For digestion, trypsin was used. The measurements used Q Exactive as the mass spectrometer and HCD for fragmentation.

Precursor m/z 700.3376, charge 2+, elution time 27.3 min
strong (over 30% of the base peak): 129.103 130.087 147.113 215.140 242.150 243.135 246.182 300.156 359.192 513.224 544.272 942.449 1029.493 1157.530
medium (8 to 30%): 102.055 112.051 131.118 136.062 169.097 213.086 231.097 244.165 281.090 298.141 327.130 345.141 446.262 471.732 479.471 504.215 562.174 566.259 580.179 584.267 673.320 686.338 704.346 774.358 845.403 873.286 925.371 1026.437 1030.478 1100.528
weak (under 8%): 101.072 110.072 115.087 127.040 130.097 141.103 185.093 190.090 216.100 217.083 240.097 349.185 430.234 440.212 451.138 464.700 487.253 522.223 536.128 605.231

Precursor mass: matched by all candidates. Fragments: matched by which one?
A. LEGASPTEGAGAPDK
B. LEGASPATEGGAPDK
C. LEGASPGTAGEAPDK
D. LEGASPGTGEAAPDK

Best fit: B
Matched b and y ions stand at 12 for A, 15 for B, 11 for C and 11 for D.

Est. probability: 99%
Fragment ions: [(102.055, "imm E"), (129.103, "y1-H2O"), (130.087, "y1-NH3"), (141.103, "int. PA-CO"), (147.113, "y1"), (169.097, "int. PA"), (185.093, "int. SP"), (213.086, "int. PD"), (215.140, "a2"), (216.100, "int. GAS"), (231.097, "int. TE"), (243.135, "b2"), (300.156, "b3"), (345.141, "int. EGAS"), (359.192, "y3"), (430.234, "y4"), (440.212, "b5-H2O"), (471.732, "y10^2"), (487.253, "y5"), (544.272, "y6"), (673.320, "y7"), (774.358, "y8"), (845.403, "y9"), (942.449, "y10"), (1029.493, "y11"), (1100.528, "y12"), (1157.530, "y13")]